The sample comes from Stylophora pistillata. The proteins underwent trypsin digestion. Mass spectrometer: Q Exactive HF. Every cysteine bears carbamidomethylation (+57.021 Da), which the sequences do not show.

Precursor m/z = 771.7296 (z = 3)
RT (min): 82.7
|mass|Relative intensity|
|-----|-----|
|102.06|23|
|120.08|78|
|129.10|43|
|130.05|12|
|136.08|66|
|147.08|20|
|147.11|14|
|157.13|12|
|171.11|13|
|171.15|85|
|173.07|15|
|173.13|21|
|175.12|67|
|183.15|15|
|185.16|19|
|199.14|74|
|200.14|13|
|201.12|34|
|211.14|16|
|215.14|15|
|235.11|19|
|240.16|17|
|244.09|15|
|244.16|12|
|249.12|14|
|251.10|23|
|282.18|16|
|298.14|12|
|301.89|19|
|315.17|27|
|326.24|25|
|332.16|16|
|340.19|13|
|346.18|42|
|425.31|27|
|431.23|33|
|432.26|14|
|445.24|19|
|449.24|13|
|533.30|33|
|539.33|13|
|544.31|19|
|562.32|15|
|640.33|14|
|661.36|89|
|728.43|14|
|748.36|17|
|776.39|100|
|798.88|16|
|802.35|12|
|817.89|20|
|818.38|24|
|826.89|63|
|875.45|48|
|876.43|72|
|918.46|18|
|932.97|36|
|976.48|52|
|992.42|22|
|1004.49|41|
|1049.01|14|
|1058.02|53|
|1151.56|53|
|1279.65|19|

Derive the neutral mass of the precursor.
It comes to 2312.167 Da, via (m/z − 1.00728) × 3.

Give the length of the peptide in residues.
Number of residues: 22.

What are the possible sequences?
1. VVYSLVGSNDKFEVDGATGSIR - very strong, 99%

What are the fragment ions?
imm(E): 102.06
imm(F): 120.08
imm(Y): 136.08
a2: 171.15
internal SL-CO: 173.13
y1: 175.12
b2: 199.14
internal SL: 201.12
internal DGA: 244.09
internal YS: 251.10
b4-H2O: 431.23
y4: 432.26
b4: 449.24
y5: 533.30
b5-H2O: 544.31
b5: 562.32
y12^2: 640.33
y7: 661.36
y8: 776.39
b15-NH3^2: 818.38
y16^2: 826.89
y9: 875.45
y17^2: 876.43
y18^2: 932.97
y19^2: 976.48
y10: 1004.49
y20-H2O^2: 1049.01
y20^2: 1058.02
y11: 1151.56
y12: 1279.65

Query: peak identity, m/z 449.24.
Peak at m/z 449.24, assigned b4: the first 4 residues (VVYS), charge 1+.

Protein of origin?
Protocadherin fat-like protein (M1SUQ8), residues 923 to 944.